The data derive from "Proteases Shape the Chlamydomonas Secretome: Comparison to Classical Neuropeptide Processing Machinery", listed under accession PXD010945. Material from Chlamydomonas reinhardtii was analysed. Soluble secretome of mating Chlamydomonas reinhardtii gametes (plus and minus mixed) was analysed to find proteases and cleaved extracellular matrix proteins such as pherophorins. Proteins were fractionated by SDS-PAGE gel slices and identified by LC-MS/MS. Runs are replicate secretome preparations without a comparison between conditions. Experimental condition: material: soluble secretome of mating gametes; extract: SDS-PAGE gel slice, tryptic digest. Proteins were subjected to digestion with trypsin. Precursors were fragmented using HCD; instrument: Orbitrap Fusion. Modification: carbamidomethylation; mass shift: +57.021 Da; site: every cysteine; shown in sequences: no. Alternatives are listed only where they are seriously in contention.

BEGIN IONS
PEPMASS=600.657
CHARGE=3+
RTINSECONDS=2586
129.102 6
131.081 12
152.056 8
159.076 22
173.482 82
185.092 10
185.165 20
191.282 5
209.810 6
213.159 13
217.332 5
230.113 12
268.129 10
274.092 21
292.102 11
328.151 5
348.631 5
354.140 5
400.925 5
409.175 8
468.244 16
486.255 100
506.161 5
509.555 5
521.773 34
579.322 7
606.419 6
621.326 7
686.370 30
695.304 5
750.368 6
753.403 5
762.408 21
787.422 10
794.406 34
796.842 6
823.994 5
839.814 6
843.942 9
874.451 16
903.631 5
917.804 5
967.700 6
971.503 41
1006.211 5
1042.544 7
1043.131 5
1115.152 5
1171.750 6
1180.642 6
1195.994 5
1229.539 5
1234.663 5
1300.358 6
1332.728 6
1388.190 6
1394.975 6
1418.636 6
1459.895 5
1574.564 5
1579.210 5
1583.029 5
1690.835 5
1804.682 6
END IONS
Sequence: LVSEHKDKLELVM(+15.99)DK
Assignment confidence: 99%
Runners-up: none in contention
Matched intensity: 22%
Backbone bonds with an ion: 7 of 14
Peak identities: 129.102 = y1-H2O; 185.165 = a2; 213.159 = b2; 409.175 = y3; 579.322 = precursor-CH4SO³⁺; 621.326 = y5; 686.370 = y11²⁺; 750.368 = y6; 762.408 = y13-CH4SO²⁺; 794.406 = y13²⁺; 843.942 = y14²⁺; 1234.663 = y10
Another precursor seems to contribute: SAAPSTPELEAK (2+, m/z 600.81): 159.076 = b2; 230.113 = b3; 787.422 = y7; 874.451 = y8; 971.503 = y9; 1042.544 = y10